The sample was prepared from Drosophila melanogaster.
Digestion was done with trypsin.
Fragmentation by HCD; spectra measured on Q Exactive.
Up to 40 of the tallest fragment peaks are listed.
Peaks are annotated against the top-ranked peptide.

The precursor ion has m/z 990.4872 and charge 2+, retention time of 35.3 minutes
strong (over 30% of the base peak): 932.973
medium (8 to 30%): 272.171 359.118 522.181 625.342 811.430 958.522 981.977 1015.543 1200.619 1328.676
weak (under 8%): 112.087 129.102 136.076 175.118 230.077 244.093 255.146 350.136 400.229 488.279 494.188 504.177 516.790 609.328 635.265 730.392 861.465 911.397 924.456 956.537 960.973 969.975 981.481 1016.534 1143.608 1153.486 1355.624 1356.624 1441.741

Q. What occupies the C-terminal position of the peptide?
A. R = arginine.

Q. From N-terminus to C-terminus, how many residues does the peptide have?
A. Number of residues: 18.

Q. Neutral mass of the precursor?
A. 1978.960 Da, found by subtracting 1.00728 from the m/z and multiplying the difference by 2.

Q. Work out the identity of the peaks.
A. y17^2 932.97; prec-NH3^2 981.98; y5 625.34; y9-NH3 1015.54; y14^2 811.43; b4 359.12; b5 522.18; y11-NH3 1200.62; y2 272.17; y8-NH3 958.52; y12-NH3 1328.68; prec-H2O^2 981.48; y1 175.12; y11^2 609.33; y17-NH3^2 924.46; b3 230.08; b6 635.27; y2-NH3 255.15; Y immonium 136.08; R-NH3 immonium 112.09; y9^2 516.79; int. GGE 244.09; b13 isotope 1356.62; b13 1355.62; y7-NH3 861.47; a5 494.19; int. GEY 350.14; y10-NH3 1143.61; y3 400.23; b5-H2O 504.18

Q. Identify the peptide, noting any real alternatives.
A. DGGEYIQGQGPPRPQQPR [very strong, 99%]

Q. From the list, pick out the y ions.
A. y1, y2, y3, y5, y9, y11, y14 and y17.

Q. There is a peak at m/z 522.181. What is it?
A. m/z 522.181 is assigned as b5, that is, the first 5 residues (DGGEY), charge 1+.

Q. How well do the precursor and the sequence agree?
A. That is an error of -0.5 ppm, since the calculated m/z is 990.4877.

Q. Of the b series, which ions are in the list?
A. b3, b4, b5, b6 and b13.